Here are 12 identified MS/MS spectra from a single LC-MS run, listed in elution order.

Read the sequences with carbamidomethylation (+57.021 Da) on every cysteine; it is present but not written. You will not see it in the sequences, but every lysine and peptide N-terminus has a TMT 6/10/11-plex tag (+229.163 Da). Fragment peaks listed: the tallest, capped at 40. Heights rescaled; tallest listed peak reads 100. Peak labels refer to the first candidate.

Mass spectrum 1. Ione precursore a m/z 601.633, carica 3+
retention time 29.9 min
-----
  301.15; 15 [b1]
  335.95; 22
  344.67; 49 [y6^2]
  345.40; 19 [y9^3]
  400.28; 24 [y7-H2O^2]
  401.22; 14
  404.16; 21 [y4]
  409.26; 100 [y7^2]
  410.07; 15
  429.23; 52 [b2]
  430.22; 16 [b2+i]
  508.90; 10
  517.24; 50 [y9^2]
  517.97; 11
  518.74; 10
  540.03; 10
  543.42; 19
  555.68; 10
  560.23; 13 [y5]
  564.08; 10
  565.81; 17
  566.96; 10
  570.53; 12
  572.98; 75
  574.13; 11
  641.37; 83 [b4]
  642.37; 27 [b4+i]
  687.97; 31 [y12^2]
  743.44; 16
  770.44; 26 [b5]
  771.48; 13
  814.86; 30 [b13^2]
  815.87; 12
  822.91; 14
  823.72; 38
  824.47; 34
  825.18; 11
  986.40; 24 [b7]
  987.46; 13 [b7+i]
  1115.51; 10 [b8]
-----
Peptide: AQPDETDEQRAASR
Confidence: 99%
Not ruled out: none
Explained intensity: 61%
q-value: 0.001
Organism: Pelagomonas calceolata

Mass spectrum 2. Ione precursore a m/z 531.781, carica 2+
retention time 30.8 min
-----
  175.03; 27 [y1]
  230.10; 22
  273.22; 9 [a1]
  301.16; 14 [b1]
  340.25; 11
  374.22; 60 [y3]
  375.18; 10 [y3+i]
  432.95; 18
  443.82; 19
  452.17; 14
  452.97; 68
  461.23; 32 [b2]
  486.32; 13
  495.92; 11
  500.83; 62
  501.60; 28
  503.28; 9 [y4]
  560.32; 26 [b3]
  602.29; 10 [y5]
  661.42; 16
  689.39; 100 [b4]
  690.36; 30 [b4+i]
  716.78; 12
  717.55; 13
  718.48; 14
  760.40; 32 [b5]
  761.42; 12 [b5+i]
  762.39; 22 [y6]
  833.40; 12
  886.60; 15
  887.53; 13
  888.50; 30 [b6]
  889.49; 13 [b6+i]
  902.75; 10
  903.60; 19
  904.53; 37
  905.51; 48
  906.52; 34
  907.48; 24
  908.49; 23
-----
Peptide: ACVEAQR
Confidence: 99%
Not ruled out: none
Explained intensity: 44%
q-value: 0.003
Organism: Pelagomonas calceolata

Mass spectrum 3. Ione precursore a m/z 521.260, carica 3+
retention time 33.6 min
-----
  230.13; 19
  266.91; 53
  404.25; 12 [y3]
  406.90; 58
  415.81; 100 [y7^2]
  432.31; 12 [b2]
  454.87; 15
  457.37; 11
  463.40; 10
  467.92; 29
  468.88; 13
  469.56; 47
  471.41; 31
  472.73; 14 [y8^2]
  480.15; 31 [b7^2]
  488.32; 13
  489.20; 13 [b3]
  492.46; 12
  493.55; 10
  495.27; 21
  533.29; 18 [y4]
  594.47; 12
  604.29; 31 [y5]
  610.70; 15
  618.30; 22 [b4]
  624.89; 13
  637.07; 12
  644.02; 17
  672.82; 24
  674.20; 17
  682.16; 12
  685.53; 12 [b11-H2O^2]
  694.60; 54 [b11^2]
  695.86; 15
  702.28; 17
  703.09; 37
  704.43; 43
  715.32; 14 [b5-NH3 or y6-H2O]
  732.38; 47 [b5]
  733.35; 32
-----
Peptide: TTGENPEAETQR
Confidence: 99%
Not ruled out: none
Explained intensity: 38%
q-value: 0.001
Organism: Pelagomonas calceolata

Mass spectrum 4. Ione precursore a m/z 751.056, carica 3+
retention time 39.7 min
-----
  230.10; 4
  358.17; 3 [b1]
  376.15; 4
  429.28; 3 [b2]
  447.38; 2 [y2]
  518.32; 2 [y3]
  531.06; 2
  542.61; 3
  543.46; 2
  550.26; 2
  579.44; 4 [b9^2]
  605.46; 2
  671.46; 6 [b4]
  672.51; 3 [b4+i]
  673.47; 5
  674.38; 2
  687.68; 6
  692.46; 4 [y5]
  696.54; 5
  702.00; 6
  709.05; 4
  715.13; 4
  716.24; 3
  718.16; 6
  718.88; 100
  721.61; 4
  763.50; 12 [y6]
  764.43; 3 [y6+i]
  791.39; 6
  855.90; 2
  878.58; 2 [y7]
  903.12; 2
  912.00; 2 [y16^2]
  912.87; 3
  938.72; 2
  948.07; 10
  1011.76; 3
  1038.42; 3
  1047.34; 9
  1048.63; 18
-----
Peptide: QALEASGRDSEDASSAAK
Confidence: 99%
Not ruled out: none
Explained intensity: 18%
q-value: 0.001
Organism: Pelagomonas calceolata

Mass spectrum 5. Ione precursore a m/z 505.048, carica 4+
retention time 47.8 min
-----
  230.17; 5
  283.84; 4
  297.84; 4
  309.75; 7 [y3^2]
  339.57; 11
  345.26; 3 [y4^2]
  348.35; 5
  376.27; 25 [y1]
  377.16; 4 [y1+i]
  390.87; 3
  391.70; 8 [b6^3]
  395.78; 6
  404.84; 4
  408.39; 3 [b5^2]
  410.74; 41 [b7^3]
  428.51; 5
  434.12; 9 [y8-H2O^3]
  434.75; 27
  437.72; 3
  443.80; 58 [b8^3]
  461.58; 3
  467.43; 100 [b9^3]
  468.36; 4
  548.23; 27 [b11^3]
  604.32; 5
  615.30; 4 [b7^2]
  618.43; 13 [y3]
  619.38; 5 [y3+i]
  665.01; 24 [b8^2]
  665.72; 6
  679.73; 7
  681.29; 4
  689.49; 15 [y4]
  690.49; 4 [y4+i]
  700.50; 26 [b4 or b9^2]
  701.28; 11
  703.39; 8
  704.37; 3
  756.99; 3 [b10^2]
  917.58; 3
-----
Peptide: HFADDKGVALEK
Confidence: 99%
Not ruled out: none
Explained intensity: 75%
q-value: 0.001
Organism: Pelagomonas calceolata

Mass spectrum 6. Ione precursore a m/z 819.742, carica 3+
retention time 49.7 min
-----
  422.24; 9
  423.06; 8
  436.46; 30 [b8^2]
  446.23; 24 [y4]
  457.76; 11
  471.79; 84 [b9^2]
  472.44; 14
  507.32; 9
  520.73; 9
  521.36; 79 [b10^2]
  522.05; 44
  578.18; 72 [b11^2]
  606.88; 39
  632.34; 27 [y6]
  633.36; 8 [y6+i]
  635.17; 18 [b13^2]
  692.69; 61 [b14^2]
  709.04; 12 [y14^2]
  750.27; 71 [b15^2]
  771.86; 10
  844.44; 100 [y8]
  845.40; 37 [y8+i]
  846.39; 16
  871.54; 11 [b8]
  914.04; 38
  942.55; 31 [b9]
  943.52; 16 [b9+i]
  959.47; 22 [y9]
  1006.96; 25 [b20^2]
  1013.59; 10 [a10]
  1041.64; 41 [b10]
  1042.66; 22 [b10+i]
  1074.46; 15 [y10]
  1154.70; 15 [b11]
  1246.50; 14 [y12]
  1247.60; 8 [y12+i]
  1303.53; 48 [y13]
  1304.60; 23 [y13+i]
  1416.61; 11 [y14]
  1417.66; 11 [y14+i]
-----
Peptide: RGGGGSGLAVIGGDDDPDADAVTR
Confidence: 90%
Not ruled out: none
Explained intensity: 82%
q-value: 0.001
Organism: Pelagomonas calceolata

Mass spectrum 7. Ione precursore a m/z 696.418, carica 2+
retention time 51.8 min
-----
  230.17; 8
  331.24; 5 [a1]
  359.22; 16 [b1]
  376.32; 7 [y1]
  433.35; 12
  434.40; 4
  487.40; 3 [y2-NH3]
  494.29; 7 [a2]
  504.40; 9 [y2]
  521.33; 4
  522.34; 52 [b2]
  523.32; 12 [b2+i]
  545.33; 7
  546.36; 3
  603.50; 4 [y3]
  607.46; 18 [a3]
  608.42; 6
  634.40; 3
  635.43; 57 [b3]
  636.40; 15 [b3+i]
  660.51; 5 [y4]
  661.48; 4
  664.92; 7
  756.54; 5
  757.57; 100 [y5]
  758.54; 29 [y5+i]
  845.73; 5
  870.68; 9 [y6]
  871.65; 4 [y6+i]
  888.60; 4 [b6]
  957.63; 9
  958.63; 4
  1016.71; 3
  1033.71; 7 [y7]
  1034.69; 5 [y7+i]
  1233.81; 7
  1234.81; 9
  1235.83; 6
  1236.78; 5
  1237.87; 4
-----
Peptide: EYIPGVQK
Confidence: 99%
Not ruled out: none
Explained intensity: 76%
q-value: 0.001
Organism: Pelagomonas calceolata

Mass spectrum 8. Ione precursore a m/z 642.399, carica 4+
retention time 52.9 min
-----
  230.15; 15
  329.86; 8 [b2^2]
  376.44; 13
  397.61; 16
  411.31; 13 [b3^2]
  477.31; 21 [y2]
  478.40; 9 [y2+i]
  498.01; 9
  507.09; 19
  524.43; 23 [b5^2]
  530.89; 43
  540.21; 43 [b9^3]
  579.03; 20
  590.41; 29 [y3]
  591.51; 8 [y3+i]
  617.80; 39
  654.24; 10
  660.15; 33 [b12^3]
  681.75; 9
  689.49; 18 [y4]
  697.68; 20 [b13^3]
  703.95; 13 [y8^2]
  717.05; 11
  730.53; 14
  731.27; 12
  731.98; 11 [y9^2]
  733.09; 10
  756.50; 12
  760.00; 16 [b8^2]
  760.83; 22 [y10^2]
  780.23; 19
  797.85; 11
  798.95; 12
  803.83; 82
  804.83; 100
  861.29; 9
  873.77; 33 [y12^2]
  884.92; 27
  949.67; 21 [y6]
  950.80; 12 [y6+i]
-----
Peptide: AKYPEGGKVPYVLTK
Confidence: 99%
Not ruled out: none
Explained intensity: 41%
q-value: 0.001
Organism: Pelagomonas calceolata

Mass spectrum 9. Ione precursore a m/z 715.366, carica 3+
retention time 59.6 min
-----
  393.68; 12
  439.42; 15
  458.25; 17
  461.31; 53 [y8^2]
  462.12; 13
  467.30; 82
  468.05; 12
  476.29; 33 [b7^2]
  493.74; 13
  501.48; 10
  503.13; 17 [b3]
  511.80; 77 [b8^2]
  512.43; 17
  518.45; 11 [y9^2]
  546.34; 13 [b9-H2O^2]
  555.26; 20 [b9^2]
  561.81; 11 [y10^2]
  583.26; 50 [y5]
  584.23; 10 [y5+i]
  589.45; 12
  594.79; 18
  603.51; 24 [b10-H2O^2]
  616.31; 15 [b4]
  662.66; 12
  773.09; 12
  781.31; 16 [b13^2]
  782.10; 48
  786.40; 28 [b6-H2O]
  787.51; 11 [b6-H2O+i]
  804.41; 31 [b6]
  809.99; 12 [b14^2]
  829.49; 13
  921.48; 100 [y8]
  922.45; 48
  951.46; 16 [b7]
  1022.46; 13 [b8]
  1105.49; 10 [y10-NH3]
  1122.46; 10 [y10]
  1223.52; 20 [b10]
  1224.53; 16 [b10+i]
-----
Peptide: ASDLSTFASNPQLGSYTR
Confidence: 99%
Not ruled out: none
Explained intensity: 64%
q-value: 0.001

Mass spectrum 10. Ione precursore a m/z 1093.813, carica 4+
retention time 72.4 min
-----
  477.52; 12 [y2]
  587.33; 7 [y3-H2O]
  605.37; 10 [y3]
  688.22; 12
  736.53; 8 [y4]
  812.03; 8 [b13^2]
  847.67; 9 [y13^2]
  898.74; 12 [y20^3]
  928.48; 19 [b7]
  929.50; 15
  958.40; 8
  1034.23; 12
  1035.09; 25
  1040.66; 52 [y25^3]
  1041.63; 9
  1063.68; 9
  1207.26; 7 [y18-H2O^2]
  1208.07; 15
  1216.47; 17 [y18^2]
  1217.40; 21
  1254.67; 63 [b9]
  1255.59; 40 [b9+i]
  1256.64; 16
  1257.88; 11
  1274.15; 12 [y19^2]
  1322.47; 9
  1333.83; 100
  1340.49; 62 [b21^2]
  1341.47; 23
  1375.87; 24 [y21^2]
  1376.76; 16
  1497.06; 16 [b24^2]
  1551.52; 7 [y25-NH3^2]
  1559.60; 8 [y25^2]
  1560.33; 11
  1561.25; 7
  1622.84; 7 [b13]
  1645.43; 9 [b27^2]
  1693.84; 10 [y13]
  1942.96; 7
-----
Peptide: AGVLNEDYYPGDVGFDPLGLKPTDPAEFAEMQTK
Confidence: 90%
Not ruled out: none
Explained intensity: 56%
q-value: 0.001
Organism: Pelagomonas calceolata

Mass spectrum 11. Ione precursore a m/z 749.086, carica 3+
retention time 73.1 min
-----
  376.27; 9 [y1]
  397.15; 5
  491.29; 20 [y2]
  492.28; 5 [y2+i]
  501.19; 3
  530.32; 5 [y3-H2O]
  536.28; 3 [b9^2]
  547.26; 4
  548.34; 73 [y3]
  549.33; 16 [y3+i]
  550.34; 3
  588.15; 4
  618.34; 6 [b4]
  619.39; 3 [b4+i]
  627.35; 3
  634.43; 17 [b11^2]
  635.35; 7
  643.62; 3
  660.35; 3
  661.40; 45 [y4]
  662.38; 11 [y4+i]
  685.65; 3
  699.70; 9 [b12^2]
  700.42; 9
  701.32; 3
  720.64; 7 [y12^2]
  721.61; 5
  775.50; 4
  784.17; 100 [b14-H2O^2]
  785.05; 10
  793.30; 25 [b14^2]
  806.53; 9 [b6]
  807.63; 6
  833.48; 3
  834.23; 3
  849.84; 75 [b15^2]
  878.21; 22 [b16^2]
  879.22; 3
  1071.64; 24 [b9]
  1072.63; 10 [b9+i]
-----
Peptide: GIAFMGPPAPVMSVLGDK
Confidence: 90%
Not ruled out: none
Explained intensity: 85%
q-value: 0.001

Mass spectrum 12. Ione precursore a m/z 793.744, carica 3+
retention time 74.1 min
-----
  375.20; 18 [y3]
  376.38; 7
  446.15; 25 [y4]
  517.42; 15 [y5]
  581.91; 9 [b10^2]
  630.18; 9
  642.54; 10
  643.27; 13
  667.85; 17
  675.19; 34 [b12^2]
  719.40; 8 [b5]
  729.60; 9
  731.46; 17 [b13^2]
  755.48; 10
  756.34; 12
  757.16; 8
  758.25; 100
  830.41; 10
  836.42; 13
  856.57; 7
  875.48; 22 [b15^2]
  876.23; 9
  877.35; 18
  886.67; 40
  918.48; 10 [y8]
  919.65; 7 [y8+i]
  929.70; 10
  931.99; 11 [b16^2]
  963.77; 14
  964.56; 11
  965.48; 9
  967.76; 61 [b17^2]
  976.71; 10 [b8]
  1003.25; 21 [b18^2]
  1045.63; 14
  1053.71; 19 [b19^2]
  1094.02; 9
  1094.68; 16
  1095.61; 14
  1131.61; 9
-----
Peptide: AAFSIADADADALQCIAATVR
Confidence: 90%
Not ruled out: none
Explained intensity: 42%
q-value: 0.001

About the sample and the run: Sample: Pelagomonas calceolata. Sample details: strain: CCMP1756; material: cells; medium: Aquil synthetic seawater; mixed conditions: iron replete, deplete and resupply at high and low light, day and night, plus pooled reference; fraction: 10. Protease: trypsin. Setup: LTQ Orbitrap Velos, CID. Expect fragment mass errors of up to 0.5 m/z.